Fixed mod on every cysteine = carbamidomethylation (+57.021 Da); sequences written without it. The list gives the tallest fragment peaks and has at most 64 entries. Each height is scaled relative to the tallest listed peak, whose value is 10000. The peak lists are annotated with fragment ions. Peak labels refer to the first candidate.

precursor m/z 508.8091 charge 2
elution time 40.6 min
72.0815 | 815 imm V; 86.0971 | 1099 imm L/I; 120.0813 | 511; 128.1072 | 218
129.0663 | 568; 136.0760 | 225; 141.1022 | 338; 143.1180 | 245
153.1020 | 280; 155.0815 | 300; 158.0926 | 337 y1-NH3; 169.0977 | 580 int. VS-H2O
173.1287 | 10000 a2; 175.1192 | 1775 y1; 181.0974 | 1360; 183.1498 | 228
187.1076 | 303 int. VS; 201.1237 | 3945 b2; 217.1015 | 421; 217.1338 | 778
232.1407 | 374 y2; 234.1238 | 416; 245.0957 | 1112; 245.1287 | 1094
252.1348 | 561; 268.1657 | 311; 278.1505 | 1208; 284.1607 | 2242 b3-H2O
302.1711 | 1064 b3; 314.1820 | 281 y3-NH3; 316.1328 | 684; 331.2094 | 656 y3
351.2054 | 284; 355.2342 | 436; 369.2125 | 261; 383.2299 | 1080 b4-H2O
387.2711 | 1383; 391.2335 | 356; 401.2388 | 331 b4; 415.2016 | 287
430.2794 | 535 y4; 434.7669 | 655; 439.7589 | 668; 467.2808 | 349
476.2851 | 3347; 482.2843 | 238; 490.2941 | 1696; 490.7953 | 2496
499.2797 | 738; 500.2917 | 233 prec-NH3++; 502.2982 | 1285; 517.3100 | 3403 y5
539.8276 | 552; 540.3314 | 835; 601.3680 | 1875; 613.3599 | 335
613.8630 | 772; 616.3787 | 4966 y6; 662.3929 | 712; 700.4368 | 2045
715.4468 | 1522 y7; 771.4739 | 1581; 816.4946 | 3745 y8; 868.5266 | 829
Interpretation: SITVVSVVGR
How sure: 99%
Modifications: none; Molecular formula: C44H81N13O14; Calculated monoisotopic mass: 1015.6026 Da; Mass error: +1.0 ppm; Share of listed intensity explained: 53%; Cleavages seen: 8 of 9; Protein match: Peptidase (FRAAL6598, Q0RBG5); Precursor neutral mass: 1015.604 Da; Residues the ladder does not order: S1-I2
Another precursor seems to contribute: M(+15.99)PAVVDLVR, 2+, precursor 508.28. Ions: b2 at 245.0957 | b3 at 316.1328 | y3 at 387.2711 | b4 at 415.2016 | y4 at 502.2982 | y5 at 601.3680 | y6 at 700.4368 | y7 at 771.4739 | y8 at 868.5266

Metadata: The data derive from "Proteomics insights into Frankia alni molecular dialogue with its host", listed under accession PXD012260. Origin (species): Frankia alni ACN14a. Digestion of the proteins employed trypsin. Analysis was carried out on Q Exactive.